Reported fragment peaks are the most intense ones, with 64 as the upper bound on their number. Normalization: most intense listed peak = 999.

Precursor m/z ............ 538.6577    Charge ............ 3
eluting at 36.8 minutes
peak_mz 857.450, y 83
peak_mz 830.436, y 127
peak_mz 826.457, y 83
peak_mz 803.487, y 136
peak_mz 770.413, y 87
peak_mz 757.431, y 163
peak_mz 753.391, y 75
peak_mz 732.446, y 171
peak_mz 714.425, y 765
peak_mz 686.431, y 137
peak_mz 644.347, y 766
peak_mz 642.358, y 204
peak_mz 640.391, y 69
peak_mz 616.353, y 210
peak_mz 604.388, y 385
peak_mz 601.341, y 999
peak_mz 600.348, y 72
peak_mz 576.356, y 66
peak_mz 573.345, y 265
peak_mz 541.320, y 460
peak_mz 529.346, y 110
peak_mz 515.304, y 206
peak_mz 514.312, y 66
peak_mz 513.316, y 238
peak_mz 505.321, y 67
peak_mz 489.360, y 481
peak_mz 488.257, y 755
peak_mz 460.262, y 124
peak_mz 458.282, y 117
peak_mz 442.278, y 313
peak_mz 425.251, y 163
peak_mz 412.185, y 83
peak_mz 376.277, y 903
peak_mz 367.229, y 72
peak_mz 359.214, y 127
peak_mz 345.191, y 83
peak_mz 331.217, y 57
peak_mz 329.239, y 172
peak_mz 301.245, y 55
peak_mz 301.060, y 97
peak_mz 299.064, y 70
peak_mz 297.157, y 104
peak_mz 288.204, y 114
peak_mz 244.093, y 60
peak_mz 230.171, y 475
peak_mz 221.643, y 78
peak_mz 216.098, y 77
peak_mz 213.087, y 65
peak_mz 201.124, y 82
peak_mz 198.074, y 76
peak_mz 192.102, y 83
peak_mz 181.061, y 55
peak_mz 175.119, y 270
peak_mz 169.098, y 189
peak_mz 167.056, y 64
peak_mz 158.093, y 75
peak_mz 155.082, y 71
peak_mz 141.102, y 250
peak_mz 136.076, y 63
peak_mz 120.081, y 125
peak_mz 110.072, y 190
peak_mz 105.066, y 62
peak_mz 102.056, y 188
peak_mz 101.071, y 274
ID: (tmt)-EELLPAQDIK(tmt) (confidence 0.99)
Modifications: a TMT 6/10/11-plex tag on the N-terminus and a TMT 6/10/11-plex tag on K10
Monoisotopic mass: 1612.9442 Da
Bonds covered: 9 of 9
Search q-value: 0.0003
Source protein: Complement factor B (CFB, P00751)
Protein positions: 620-629
Taxon: Homo sapiens
Neutral mass: 1612.951 Da
Annotation:
  101.071 immonium Q
  102.056 immonium E
  141.102 internal PA-CO
  169.098 internal PA
  216.098 internal QD-CO
  230.171 tag ion
  244.093 internal QD
  297.157 internal PAQ
  331.217 a1
  359.214 b1
  376.277 y1
  412.185 internal PAQD
  460.262 a2
  488.257 b2
  489.360 y2
  573.345 a3
  601.341 b3
  604.388 y3
  686.431 a4
  714.425 b4
  732.446 y4
  803.487 y5
Probably co-isolated: (tmt)-DLGELSQEAPGLR, charge 3, m/z 538.63; its peaks: y1 175.119, y2 288.204, y4 442.278, b2 458.282, y5 513.316, b3 515.304, y6 642.358, b4 644.347, b5 757.431, y7 770.413, y8 857.450

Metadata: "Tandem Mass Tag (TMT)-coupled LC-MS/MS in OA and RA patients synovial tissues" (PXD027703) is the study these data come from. This one is from Homo sapiens. The protease here was trypsin. Run on Q Exactive, fragmented with HCD.